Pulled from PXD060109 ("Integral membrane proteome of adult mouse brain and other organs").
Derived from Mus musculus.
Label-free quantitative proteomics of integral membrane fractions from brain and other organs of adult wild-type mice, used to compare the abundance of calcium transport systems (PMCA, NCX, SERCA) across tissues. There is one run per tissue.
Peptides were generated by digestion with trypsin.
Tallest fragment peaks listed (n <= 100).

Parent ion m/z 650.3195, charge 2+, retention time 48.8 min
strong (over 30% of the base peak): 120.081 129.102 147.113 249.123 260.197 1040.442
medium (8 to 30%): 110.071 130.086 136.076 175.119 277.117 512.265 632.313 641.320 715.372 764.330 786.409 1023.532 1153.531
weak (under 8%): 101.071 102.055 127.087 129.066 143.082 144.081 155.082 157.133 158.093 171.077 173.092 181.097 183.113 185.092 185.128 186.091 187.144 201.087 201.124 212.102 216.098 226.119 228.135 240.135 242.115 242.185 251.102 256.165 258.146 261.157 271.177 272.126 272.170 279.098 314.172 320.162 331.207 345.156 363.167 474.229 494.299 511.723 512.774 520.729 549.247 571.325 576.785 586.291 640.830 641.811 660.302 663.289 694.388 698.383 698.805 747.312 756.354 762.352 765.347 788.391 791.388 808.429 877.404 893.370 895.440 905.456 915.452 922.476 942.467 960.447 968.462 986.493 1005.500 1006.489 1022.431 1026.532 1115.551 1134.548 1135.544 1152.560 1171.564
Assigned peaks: y1 +K = 147.113, y2 +I = 260.197, y5 +RYD = 694.388, y6 +N = 808.429, y7 +N = 922.476, y8 +T = 1023.532, y8 2+ = 512.265, y9 +E = 1152.560, y9 2+ = 576.785, b2 +FE = 277.117, b6 = 762.352, b8 +YD = 1040.442, b8 2+ = 520.729, b9 +I = 1153.531, y1-H2O = 129.102, y1-NH3 = 130.086, y2-H2O = 242.185, y7-NH3 = 905.456, y8-H2O = 1005.500, y8-NH3 = 1006.489, y9-H2O = 1134.548, y9-NH3 = 1135.544, b8-H2O = 1022.431, b8-H2O 2+ = 511.723, a2 = 249.123, prec-H2O 2+ = 641.320, prec-NH3 2+ = 641.811, internal TN = 216.098, internal YD-CO = 251.102, internal YD = 279.098, imm. E = 102.055, imm. F = 120.081, imm. Y = 136.076
Sequences that fit:
1) FETNNRYDIK (confidence 99%)
Modified residues: none
Molecular formula: C57H86N16O19
Calculated mass: 1298.6255 Da
Mass error: -0.8 ppm
Intensity explained: 65%
Protein: Phospholipid scramblase 4 (Plscr4, P58196)
Position in protein: 133-142
Organism: Mus musculus